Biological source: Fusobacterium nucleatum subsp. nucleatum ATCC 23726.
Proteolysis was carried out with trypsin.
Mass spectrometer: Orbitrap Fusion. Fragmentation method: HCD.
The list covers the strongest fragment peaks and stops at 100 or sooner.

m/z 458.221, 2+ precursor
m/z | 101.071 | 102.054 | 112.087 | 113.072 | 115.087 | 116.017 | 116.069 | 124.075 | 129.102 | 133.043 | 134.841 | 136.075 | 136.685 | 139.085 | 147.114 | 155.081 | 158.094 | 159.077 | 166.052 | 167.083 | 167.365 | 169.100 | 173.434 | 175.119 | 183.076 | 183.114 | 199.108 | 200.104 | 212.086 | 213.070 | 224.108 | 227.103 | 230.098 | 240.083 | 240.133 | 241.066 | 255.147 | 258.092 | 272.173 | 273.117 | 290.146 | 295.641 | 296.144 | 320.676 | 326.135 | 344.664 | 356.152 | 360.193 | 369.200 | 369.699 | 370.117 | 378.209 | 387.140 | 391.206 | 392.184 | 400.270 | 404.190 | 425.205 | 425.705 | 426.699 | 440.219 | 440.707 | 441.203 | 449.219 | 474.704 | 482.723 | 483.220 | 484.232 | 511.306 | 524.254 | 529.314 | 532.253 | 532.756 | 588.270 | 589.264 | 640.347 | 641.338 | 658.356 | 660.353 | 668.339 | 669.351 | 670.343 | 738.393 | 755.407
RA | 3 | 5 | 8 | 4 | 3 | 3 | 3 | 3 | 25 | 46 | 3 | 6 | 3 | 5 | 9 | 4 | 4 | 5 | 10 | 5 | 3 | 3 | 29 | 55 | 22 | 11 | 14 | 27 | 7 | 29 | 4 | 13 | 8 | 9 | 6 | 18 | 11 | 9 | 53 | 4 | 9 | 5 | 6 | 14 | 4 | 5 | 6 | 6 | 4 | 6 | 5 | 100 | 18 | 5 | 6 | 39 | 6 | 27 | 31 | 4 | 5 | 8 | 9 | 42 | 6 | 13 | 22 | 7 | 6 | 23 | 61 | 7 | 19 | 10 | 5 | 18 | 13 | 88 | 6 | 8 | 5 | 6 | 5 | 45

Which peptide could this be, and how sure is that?
C[Carbamidomethyl]PEEKPR
Conf.: 0.99

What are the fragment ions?
ion	m/z
y6 2+	378.209
y5	658.356
y4	529.314
y1	175.119
y2	272.173
a1	133.043
y6	755.407
prec-H2O 2+	449.219
y3	400.270
y5-H2O	640.347
b3	387.140
internal-PE-CO	199.108
y5-H2O 2+	320.676
internal-PE	227.103
y5-NH3	641.338
y2-NH3	255.147
b2-H2O	240.083
b2	258.092
a2	230.098
imm R-NH3	112.087
y4-H2O	511.306
y6-NH3 2+	369.699
imm E	102.054
y6-NH3	738.393
y1-NH3	158.094
y6-H2O 2+	369.200

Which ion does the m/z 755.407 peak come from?
The peak at m/z 755.407 is assigned to y6, which represents the last 6 residues (PEEKPR), charge 1+.

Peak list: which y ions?
y1, y2, y3, y4, y5 and y6.